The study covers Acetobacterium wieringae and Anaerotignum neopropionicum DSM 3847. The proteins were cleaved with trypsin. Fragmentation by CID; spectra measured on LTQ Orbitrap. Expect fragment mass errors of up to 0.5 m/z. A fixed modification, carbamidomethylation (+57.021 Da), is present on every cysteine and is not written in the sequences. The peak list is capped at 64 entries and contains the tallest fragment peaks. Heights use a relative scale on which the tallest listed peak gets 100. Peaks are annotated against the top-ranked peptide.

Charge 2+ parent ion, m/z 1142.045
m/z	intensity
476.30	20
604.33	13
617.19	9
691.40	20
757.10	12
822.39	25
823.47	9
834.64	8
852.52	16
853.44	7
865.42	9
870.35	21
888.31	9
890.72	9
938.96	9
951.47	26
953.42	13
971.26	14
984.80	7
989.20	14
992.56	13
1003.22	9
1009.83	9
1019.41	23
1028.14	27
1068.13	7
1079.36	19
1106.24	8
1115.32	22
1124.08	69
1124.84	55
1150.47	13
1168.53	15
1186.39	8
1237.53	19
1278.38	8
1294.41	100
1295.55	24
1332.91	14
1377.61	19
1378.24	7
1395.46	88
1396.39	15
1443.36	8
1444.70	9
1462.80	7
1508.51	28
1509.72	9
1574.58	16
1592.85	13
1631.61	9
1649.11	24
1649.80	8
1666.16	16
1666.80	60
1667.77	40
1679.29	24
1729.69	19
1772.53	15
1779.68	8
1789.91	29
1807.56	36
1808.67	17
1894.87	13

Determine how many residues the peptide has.
Its length is 22 residues.

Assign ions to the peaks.
476.30 y4; 604.33 y5; 617.19 b6; 691.40 y6; 822.39 y7; 823.47 y7 isotope; 870.35 b9-H2O; 888.31 b9; 951.47 y8; 971.26 b10-H2O; 984.80 y19 2+; 1028.14 y20 2+; 1079.36 y9; 1150.47 y10; 1186.39 b13-H2O; 1237.53 y11; 1294.41 y12; 1295.55 y12 isotope; 1377.61 y13-H2O; 1395.46 y13; 1396.39 y13 isotope; 1443.36 b15-H2O; 1444.70 b15-NH3; 1508.51 y14; 1574.58 b16-H2O; 1666.80 y16; 1667.77 y16 isotope; 1779.68 y17; 1789.91 b18-H2O; 1807.56 b18; 1808.67 b18 isotope; 1894.87 b19

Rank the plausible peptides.
DISSTIGTLTGSAQEMSQSQNK
Reliability: 0.99

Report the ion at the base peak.
What appears at m/z 1294.41 is y12, namely the last 12 residues (GSAQEMSQSQNK), charge 1+.

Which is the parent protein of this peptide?
Methyl-accepting chemotaxis protein 4 (mcp4_1, A0A136WIZ1, Anaerotignum neopropionicum), residues 198 to 219.